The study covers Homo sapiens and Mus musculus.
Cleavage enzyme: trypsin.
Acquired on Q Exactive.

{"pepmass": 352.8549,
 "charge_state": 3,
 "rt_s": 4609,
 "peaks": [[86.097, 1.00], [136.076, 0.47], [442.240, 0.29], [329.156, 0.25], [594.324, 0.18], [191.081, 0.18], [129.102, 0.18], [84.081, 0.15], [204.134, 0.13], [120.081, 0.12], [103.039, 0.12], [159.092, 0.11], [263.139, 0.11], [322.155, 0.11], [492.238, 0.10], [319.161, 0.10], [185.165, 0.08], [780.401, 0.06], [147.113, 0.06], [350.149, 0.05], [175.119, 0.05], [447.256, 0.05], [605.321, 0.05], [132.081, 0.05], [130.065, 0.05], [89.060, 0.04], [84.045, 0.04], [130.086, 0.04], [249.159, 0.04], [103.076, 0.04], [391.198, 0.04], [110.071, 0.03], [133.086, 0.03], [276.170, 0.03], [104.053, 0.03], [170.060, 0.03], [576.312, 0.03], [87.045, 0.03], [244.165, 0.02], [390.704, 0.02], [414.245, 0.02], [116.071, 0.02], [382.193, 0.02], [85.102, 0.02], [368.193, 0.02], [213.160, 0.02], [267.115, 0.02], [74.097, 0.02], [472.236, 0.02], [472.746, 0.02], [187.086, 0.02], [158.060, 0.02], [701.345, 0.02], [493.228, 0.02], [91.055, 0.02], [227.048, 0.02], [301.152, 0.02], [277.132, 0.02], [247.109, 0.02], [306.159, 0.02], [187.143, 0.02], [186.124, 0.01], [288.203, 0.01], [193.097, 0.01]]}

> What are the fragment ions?
* 84.081 = imm. K-NH3
* 86.097 = imm. L/I
* 120.081 = imm. F
* 129.102 = y1-H2O
* 130.086 = y1-NH3
* 136.076 = imm. Y
* 147.113 = y1
* 159.092 = imm. W
* 186.124 = y2-H2O
* 204.134 = y2
* 249.159 = a2
* 276.170 = int FK
* 301.152 = y3-H2O
* 319.161 = y3
* 322.155 = int YW-CO
* 350.149 = int YW
* 382.193 = y6-NH3++
* 390.704 = y6++
* 391.198 = int FKD
* 447.256 = y4
* 472.236 = y7++
* 576.312 = y5-H2O
* 594.324 = y5
* 780.401 = y6

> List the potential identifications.
1) IYWFKDGK: 0.99

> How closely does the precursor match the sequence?
Calculated m/z 352.8553 implies an error of -1.1 ppm.

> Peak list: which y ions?
y1, y2, y3, y4, y5, y6 and y7.

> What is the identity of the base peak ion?
At m/z 86.097 the ion is imm. L/I, which denotes the immonium ion of leucine or isoleucine.

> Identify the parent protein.
Palladin (PALLD, Q8WX93, Homo sapiens), residues 1032 to 1039; number of other genes with the same peptide: 2.